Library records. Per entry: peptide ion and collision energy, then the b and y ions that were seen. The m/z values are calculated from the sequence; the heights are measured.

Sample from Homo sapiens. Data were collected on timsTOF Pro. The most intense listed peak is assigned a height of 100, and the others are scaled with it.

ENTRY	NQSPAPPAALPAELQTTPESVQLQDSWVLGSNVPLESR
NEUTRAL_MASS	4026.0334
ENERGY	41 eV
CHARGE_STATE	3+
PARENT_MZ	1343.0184
601.33  86 (y5)
814.44  67 (y7)
947.49  84 (b10)
958.50  100 (y9)
1071.58  53 (y10)
1170.60  68 (y21^2)
//

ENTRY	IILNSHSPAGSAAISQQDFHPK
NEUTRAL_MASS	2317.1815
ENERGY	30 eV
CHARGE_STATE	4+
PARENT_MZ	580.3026
381.22  96 (y3)
610.33  99 (b13^2)
771.38  76 (y6)
986.47  68 (y8)
990.54  100 (b10)
1099.55  42 (y9)
1219.64  30 (b13)
//

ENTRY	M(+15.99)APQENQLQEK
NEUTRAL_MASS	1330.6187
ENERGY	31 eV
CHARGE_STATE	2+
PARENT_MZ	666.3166
573.23  55 (b5)
645.36  100 (y5)
759.40  74 (y6)
888.44  53 (y7)
1016.50  58 (y8)
1113.55  68 (y9)
//

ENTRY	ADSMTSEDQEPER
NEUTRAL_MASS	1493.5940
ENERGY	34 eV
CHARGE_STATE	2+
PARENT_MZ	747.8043
304.16  62 (y2)
401.21  47 (y3)
506.19  46 (b5)
530.26  100 (y4)
773.34  14 (y6)
//